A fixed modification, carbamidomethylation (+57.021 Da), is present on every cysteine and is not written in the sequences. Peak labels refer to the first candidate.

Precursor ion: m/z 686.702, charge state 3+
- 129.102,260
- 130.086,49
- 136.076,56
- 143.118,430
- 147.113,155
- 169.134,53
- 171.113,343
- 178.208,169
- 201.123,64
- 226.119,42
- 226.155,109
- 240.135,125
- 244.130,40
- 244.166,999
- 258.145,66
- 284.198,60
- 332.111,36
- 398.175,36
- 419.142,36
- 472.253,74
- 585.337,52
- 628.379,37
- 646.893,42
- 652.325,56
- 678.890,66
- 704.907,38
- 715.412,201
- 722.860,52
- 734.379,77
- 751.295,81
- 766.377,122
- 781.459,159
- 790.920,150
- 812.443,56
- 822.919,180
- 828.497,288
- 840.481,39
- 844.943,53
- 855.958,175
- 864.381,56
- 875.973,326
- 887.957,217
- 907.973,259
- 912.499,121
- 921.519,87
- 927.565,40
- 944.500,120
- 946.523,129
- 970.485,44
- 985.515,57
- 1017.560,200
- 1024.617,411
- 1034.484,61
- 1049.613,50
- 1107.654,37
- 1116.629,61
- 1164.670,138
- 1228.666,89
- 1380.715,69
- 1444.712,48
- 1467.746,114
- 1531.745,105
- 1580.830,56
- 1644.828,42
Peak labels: y1 +K = 147.113 | y2 +P = 244.166 | y5 +LRD = 628.379 | y6 +S = 715.412 | y7 +I = 828.497 | y8 +V = 927.565 | y9 +P = 1024.617 | y11 +GM[Oxidation] = 1228.666 | y12++ +K = 678.890 | y16++ = 887.957 | y17++ +I = 944.500 | b2 +AV = 171.113 | b3 +I = 284.198 | b10 = 1034.484 | b17++ = 907.973 | y1-H2O = 129.102 | y1-NH3 = 130.086 | y2-H2O = 226.155 | y10-CH4SO = 1107.654 | y11-CH4SO = 1164.670 | y12-CH4SO++ = 646.893 | y16-CH4SO++ = 855.958 | y17-CH4SO++ = 912.499 | y18-NH3++ = 985.515 | b10-CH4SO = 970.485 | a2 = 143.118 | int. IS = 201.123 | int. DK = 244.130 | int. SED = 332.111 | int. SSED = 419.142 | int. SLRD = 472.253
Match: AVISSEDKGM[Oxidation]PVISLRDPK
Confidence: 99%
Formula: C88H152N24O30S
Matched intensity: 63%
Order not fixed by the main ion series: A1-V2, S4-D7, G9-M10, L15-D17

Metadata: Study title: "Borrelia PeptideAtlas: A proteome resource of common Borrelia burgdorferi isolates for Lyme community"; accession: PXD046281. The biological source of the sample is Borreliella burgdorferi. Sample conditions: run type: fraction series; strain: B31-5A4; extract: total proteome, high pH reversed-phase fractionation; fraction: fraction 3.